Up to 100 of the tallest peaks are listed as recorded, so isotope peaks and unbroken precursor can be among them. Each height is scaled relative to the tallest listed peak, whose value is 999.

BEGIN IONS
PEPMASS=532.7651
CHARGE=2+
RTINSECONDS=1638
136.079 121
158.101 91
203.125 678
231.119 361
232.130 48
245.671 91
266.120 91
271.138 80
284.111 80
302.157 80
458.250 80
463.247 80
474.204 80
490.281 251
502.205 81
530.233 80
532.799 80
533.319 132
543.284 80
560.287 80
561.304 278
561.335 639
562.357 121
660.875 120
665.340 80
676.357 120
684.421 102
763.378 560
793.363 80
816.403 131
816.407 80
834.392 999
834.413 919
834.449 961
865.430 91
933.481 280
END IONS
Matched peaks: a2 (203.125) | b2 (231.119) | b3 (302.157) | y9-H2O 2+ (458.250) | y4 (490.281) | y5 (561.304) | y6 (676.357) | y7 (763.378) | y8-H2O (816.403) | y8 (834.413) | y9 (933.481)
Proposed sequence: MVASDAPFAR
Assignment confidence: 99%
Matched intensity: 45% | Cleavages seen: 6 of 9 | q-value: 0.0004 | Observed mass: 1063.516 Da

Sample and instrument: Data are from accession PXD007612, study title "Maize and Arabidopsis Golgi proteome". The study's record names Arabidopsis thaliana and Zea mays. The digesting enzyme was trypsin. Run on TripleTOF 5600.